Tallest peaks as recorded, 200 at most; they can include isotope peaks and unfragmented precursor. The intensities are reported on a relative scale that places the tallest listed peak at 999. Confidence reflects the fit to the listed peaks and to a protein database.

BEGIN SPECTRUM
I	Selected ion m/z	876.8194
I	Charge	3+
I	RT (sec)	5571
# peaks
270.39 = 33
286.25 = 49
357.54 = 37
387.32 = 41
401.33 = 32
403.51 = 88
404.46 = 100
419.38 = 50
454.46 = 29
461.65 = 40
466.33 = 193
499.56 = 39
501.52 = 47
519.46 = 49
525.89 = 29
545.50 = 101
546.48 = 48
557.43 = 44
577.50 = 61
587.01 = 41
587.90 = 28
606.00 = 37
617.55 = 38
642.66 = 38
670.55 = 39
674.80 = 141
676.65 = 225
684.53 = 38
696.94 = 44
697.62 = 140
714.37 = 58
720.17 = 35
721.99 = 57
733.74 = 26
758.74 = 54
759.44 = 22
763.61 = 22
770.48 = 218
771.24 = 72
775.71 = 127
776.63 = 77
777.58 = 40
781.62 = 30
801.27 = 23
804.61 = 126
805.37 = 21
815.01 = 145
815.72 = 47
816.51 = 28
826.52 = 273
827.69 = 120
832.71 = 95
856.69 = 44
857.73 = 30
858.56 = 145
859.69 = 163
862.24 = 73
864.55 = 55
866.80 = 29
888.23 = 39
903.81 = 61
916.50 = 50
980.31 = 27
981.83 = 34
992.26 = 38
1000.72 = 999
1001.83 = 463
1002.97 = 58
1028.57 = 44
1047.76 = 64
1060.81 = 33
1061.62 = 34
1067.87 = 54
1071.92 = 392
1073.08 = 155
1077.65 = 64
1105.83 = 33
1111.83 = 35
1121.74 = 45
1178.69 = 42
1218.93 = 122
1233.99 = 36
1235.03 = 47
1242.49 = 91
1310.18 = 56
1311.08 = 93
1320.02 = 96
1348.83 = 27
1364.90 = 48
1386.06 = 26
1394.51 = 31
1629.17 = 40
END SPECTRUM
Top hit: [+57.0215]-VETGILRPGMVVTFAPVNITTEVK
Assignment confidence: fair, 70%
Peaks accounted for: 286.25: b2; 387.32: b3; 557.43: b5; 577.50: y5; 670.55: b6; 770.48: b14-H2O++; 804.61: y7; 815.01: b15++; 826.52: b7; 827.69: b7 isotope; 903.81: y8; 980.31: y18++; 1000.72: y9; 1001.83: y9 isotope; 1071.92: y10; 1073.08: y10 isotope; 1111.83: b10; 1218.93: y11; 1320.02: y12; 1629.17: b15

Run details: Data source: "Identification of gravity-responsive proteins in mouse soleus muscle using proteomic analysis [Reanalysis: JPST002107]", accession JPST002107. The sample comes from Mus musculus. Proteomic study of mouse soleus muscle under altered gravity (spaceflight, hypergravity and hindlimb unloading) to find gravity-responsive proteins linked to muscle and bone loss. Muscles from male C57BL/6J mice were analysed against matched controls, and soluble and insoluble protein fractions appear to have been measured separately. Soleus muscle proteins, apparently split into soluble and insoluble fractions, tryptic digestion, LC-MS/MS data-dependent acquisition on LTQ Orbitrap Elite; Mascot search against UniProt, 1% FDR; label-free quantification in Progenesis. Proteolysis: trypsin. Instrument and fragmentation method: LTQ Orbitrap Elite, CID. Fragment masses are of low resolution, good to about 0.5 m/z.